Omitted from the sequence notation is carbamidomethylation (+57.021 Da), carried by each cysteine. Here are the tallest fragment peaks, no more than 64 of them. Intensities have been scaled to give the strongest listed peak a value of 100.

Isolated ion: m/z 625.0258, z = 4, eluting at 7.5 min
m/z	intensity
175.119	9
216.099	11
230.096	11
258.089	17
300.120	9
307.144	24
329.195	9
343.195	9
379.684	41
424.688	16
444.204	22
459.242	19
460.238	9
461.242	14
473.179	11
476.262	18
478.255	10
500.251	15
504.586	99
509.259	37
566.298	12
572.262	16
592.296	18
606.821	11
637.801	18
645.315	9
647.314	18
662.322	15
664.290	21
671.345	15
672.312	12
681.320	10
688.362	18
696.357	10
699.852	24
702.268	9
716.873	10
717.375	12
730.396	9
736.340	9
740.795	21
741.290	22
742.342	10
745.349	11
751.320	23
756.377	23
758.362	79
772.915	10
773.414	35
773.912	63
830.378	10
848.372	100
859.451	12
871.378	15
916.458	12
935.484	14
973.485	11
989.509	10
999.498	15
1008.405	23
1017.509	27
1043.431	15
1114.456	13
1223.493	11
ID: GKRPYQEGTPCSQCPSGYHCK 0.99
Molecular formula: C103H157N33O34S3; Monoisotopic mass: 2496.0733 Da; Precursor mass error: +0.3 ppm; Explained intensity: 39%; Bonds covered: 12 of 20; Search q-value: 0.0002; Protein match: Peptidase inhibitor 16 (PI16, Q6UXB8); Species: Homo sapiens; Neutral mass: 2496.074 Da
Labelled peaks: {"307.144": "y2", "424.688": "y7 2+", "444.204": "y3", "473.179": "internal PCSQ", "500.251": "b9-H2O 2+", "509.259": "b9 2+", "637.801": "b11 2+", "664.290": "y5", "672.312": "b12-H2O 2+", "681.320": "b12 2+", "702.268": "internal PSGYHC", "730.396": "b6", "736.340": "b13-H2O 2+", "740.795": "y12 2+", "741.290": "y12 2+ M+1", "745.349": "b13 2+", "751.320": "y6", "830.378": "y7-H2O", "848.372": "y7", "859.451": "b7", "916.458": "b8", "999.498": "b9-H2O", "1008.405": "y8", "1017.509": "b9", "1223.493": "y10"}

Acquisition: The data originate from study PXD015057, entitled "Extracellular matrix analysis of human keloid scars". The sample was sourced from Homo sapiens. Conditions of this sample: material: dermis (de-epithelialized skin); extract: 0.5 M sodium chloride (loosely bound ECM fraction). The proteins had been digested by trypsin. Recorded on Q Exactive.